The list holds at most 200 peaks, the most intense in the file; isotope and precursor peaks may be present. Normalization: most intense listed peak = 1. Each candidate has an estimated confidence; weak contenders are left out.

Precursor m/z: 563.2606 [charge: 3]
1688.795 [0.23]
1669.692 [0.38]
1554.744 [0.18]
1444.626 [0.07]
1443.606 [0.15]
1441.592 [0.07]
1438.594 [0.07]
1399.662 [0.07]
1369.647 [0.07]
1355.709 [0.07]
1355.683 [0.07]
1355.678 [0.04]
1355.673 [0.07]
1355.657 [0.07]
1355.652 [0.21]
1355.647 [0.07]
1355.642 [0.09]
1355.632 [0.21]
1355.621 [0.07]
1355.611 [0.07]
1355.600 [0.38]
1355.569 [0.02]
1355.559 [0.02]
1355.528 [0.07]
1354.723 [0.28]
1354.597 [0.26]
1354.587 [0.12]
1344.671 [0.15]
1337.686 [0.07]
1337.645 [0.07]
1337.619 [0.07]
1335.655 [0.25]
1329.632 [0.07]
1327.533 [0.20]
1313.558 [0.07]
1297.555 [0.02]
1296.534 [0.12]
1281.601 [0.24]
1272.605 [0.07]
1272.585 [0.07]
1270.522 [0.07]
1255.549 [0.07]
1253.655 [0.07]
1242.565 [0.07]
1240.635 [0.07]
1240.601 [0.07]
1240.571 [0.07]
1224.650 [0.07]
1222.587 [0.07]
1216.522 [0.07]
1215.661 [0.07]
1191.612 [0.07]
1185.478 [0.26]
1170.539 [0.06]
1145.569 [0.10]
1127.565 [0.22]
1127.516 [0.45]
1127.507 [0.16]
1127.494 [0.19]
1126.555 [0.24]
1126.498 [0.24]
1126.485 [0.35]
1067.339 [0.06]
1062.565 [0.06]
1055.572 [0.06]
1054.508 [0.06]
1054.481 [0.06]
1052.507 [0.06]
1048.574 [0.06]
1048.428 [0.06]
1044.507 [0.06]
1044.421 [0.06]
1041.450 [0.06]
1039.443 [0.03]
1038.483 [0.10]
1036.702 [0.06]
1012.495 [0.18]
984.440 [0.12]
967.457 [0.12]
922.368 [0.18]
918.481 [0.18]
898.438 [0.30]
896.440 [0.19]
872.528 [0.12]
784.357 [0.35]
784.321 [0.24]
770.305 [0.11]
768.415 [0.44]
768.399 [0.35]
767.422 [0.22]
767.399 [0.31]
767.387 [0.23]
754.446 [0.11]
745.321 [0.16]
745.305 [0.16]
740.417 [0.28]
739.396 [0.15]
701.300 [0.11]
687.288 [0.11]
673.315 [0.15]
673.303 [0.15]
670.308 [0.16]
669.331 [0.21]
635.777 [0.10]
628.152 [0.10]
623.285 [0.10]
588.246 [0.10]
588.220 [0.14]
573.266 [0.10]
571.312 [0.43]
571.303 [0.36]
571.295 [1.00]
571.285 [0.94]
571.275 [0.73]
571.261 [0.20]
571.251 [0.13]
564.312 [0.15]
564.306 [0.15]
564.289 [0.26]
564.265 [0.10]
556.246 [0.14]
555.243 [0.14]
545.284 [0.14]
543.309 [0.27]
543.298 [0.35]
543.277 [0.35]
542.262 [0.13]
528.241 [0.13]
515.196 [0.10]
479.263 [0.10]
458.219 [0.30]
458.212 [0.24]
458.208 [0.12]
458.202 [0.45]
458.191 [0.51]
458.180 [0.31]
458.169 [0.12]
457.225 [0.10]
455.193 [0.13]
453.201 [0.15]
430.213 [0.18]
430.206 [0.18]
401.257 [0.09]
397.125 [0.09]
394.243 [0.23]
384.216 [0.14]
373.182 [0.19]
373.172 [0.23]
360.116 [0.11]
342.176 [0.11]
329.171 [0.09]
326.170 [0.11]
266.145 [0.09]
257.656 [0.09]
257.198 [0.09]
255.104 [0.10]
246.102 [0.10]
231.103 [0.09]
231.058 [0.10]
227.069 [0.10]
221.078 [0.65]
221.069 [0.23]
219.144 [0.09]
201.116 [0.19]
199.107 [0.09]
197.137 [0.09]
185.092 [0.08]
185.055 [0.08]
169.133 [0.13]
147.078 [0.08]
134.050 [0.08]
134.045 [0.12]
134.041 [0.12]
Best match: RDGELPVEDDIDLSD
Estimated confidence: very high, 99%
Theoretical neutral mass: 1686.7584 Da; Share of listed intensity explained: 17%; Protein's organism: Homo sapiens; Order taken from the database: R1-E4, P6-V7, I11-D12
Assigned peaks: 134.045 = y1+; 221.078 = y2+; 458.202 = b4+; 571.285 = b5+; 767.399 = b7+; 384.216 = b7++; 896.440 = b8+; 1126.498 = b10+; 1354.597 = b12+; 1554.744 = b14+; 255.104 = b2-NH3+; 326.170 = b6-NH3++; 555.243 = b10-NH3++; 1222.587 = b11-NH3+; 1337.619 = b12-NH3+; 430.206 = a4+; 543.298 = a5+; 1127.494 = b10+ 13C; 1127.507 = b10+ 13C

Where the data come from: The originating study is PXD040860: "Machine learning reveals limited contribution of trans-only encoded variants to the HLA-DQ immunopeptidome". Species sampled: Homo sapiens. Digestion protocol: none (no protease). Measured on TripleTOF 5600.